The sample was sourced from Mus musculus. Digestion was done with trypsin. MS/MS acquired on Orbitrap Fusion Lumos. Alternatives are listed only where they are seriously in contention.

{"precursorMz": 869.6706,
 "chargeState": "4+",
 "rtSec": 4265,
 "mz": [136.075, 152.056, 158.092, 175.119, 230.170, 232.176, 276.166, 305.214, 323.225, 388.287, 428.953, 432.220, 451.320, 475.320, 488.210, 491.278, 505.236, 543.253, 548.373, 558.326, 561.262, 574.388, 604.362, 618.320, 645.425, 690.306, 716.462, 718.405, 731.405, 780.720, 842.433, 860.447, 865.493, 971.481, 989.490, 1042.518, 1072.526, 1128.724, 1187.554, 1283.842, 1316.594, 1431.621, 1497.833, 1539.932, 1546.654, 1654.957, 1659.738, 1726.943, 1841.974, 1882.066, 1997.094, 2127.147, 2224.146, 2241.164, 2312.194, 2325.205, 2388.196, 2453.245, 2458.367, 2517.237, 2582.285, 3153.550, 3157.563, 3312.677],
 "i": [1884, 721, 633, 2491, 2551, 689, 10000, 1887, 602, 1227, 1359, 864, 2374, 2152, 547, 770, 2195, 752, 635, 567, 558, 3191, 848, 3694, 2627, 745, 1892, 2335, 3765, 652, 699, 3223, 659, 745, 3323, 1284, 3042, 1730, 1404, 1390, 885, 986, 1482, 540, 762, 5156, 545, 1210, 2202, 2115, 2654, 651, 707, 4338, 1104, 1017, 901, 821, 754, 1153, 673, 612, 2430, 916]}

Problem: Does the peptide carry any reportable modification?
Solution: Yes, this peptide carries a TMTpro tag on the N-terminus, a TMTpro tag on K1, a TMTpro tag on K2, phosphorylation on S6 and oxidation on M13.

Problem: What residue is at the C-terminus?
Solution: Arginine [R].

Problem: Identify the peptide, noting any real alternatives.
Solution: [+304.2071]-K[+304.2071]K[+304.2071]DEGS[+79.9663]DIDDEDM[+15.9949]EELLNDTR (confidence 99%)

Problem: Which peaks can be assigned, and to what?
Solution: 276.17: y2 | 1654.96: b7-H3PO4 | 731.41: y6 | 618.32: y5 | 989.49: y8 | 860.45: y7 | 1072.53: y9-CH4SO | 175.12: y1 | 505.24: y4 | 305.21: whole tag | 1187.55: y10-CH4SO | 428.95: b3^3 | 1431.62: y12-CH4SO | 1316.59: y11-CH4SO | 1546.65: y13-CH4SO | 971.48: y8-H2O | 842.43: y7-H2O | 780.72: b12^3 | 2127.15: b11-H3PO4 | 158.09: y1-NH3 | 488.21: y4-NH3 | 1659.74: y14-CH4SO | 1539.93: b6-H3PO4

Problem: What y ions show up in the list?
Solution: y1, y2, y4, y5, y6, y7 and y8.